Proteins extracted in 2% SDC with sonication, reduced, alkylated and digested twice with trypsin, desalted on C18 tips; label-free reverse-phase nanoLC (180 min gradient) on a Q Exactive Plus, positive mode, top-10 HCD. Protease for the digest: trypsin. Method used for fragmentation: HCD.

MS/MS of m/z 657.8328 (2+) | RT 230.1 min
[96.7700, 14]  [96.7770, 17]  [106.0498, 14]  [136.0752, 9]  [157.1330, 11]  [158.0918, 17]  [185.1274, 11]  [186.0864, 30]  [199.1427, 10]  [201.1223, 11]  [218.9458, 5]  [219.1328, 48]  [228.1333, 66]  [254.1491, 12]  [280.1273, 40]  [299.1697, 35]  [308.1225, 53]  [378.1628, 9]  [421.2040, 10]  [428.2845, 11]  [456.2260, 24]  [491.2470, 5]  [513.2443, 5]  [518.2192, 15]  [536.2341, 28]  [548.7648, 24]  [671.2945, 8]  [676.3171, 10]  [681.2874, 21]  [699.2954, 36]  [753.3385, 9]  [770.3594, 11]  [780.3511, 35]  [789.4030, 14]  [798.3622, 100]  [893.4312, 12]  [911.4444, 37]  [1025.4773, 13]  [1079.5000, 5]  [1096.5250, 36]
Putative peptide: [Carbamidomethyl]-SYLDYVINALS
Reliability: very low
Alternative assignments: none
Observed mass: 1313.651 Da
Identified fragments:
y1 106.0498
immonium Y 136.0752
int AL-CO 157.1330
int NA-CO 158.0918
int AL 185.1274
int NA 186.0864
y2-H2O 201.1223
y2 219.1328
int IN 228.1333
a2 280.1273
int INA 299.1697
b2 308.1225
int DYV 378.1628
b3 421.2040
int LDYV 491.2470
b4-H2O 518.2192
b4 536.2341
b5-H2O 681.2874
b5 699.2954
b6-H2O 780.3511
b6 798.3622
b7-H2O 893.4312
b7 911.4444
b9-NH3 1079.5000
b9 1096.5250